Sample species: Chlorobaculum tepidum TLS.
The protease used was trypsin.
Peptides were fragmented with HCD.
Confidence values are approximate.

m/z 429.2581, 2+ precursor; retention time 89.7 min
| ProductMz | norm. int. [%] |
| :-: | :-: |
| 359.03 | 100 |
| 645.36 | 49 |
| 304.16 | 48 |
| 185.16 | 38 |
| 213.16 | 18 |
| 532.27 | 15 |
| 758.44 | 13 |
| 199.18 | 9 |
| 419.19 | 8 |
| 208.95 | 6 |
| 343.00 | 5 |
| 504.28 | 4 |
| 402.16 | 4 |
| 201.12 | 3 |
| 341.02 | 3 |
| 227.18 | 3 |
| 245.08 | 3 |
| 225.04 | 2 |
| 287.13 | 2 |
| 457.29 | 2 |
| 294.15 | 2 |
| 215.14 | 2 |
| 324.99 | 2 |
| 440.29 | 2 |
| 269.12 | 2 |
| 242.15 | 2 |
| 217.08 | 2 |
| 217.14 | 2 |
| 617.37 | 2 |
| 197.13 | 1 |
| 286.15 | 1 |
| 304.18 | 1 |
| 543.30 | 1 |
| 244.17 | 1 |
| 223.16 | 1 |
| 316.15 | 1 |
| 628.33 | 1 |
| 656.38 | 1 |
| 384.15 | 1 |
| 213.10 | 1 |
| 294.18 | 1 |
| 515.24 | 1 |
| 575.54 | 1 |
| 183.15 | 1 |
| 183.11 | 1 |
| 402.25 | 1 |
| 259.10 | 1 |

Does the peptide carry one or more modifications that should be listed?
No, there is none to report.

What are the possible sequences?
VLLIDER 0.99

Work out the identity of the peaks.
y2	304.16
y3	419.19
y4	532.27
y5	645.36
y6	758.44
b2	213.16
y2-H2O	286.15
y2-NH3	287.13
y3-NH3	402.16
y4-NH3	515.24
y5-NH3	628.33
a2	185.16
int LL-CO	199.18
int DE-CO	217.08
int LL	227.18
int DE	245.08